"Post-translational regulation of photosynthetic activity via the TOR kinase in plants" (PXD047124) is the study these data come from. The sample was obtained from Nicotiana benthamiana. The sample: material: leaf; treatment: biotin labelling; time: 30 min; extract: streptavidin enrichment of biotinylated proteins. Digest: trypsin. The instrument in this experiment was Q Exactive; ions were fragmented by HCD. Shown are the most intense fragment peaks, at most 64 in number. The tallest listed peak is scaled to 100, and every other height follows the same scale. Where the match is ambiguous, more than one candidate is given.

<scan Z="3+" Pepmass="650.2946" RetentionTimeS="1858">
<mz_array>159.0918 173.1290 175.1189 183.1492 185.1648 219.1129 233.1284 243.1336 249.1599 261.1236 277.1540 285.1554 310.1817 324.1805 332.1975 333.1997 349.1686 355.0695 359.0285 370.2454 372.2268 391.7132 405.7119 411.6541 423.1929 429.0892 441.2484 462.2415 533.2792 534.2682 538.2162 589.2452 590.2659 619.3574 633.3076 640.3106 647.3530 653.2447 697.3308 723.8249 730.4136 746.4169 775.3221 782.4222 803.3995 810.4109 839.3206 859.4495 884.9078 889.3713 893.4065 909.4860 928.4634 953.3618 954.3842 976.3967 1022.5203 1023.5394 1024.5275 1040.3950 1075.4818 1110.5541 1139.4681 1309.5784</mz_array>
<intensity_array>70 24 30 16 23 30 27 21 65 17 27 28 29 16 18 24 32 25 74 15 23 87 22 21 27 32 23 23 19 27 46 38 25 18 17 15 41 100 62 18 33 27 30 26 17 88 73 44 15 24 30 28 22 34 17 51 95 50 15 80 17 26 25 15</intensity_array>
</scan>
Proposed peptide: YPIEHGIVSNWDDM[+15.9949]EK
Confidence: very high
Modifications: oxidation on M14 | Chemical formula: C86H125N21O29S | Precursor mass error: -2.7 ppm | Backbone bonds with an ion: 12 of 15 | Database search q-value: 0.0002 | Order not fixed by the main ion series: I3-E4, M14-K16
Explained peaks: 159.0918 [immonium W]; 233.1284 [a2]; 261.1236 [b2]; 349.1686 [b6++]; 405.7119 [b7++]; 411.6541 [y6-NH3++]; 423.1929 [y3]; 534.2682 [internal PIEHG]; 538.2162 [y4]; 589.2452 [y5-CH4SO]; 640.3106 [b5]; 647.3530 [internal PIEHGI]; 653.2447 [y5]; 697.3308 [b6]; 723.8249 [y12++]; 775.3221 [y6-CH4SO]; 782.4222 [a7]; 810.4109 [b7]; 839.3206 [y6]; 884.9078 [y15-NH3++]; 889.3713 [y7-CH4SO]; 893.4065 [y15++]; 909.4860 [b8]; 953.3618 [y7]; 976.3967 [y8-CH4SO]; 1040.3950 [y8]; 1110.5541 [b10]; 1139.4681 [y9]; 1309.5784 [y11]